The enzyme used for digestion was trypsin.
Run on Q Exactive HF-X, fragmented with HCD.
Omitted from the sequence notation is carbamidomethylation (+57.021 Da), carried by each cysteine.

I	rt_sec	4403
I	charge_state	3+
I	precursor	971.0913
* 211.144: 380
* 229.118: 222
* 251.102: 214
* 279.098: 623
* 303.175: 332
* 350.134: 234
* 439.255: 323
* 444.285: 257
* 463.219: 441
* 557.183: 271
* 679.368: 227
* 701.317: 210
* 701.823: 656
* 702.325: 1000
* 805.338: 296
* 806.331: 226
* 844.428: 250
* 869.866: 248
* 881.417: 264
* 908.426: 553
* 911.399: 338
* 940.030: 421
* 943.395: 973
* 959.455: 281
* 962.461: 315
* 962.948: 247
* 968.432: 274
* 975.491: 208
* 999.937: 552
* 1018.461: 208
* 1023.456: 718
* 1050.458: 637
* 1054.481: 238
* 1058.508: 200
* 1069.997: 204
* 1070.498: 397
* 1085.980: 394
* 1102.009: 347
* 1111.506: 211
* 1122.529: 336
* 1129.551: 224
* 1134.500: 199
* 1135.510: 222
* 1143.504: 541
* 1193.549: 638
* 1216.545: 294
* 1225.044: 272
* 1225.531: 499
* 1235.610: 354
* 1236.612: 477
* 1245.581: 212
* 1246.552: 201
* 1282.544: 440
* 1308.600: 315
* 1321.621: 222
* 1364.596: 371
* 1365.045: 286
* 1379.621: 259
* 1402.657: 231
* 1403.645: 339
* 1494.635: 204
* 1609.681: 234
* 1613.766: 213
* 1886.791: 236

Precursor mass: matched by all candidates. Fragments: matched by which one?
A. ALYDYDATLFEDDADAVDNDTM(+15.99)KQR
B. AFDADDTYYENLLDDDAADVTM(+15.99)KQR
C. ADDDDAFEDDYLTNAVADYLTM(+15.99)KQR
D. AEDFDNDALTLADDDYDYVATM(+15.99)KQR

A, namely ALYDYDATLFEDDADAVDNDTM(+15.99)KQR.

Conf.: 99%
Peak assignments:
y2	303.175
int(YDA)	350.134
b4	463.219
y5	679.368
y14²⁺	805.338
y7-CH4SO	844.428
y15²⁺	869.866
y7	908.426
y16-CH4SO²⁺	911.399
y16²⁺	943.395
y8-CH4SO	959.455
y17²⁺	999.937
y18-CH4SO²⁺	1018.461
y8	1023.456
y18²⁺	1050.458
y19²⁺	1085.980
y9	1122.529
y20-H2O²⁺	1134.500
y20²⁺	1143.504
y10	1193.549
y21²⁺	1225.044
y22²⁺	1282.544
y11	1308.600
y12	1379.621
y13	1494.635
y14	1609.681